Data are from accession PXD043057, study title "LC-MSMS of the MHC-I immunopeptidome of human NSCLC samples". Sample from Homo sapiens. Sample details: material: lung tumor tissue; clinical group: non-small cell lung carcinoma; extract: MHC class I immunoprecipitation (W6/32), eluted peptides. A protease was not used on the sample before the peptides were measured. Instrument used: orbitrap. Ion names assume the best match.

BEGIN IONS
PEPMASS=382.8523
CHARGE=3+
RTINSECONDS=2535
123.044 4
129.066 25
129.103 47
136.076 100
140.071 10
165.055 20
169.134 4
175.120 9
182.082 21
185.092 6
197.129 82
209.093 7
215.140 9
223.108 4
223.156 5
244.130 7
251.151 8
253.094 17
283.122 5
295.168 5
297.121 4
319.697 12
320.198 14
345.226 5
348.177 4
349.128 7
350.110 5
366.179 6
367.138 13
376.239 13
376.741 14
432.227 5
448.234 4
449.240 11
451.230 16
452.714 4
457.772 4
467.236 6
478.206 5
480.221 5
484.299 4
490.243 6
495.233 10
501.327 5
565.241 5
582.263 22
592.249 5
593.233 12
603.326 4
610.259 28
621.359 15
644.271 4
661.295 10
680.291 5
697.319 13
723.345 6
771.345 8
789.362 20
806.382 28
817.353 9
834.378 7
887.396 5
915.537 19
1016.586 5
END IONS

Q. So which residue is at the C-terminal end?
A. Tyrosine, Y.

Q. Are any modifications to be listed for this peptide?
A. No modifications to list.

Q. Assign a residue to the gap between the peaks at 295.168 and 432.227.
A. The peaks are 137.059 apart, matching histidine (H) with residue mass 137.059.

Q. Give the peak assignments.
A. y1 = 182.082, y2 = 295.168, y3 = 432.227, y5 = 661.295, y7^2+ = 452.714, y5-17 = 644.271, y7-17 = 887.396, b6-18 = 697.319, b7-18 = 834.378, a2 = 215.140, DHL internal = 366.179, NDH internal = 367.138, NDHL internal = 480.221, KNDH internal = 495.233, immonium Y = 136.076

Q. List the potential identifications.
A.
1. EIDKNDHLY: 99%

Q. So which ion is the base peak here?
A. Peak at m/z 136.076, assigned immonium Y: the immonium ion of tyrosine.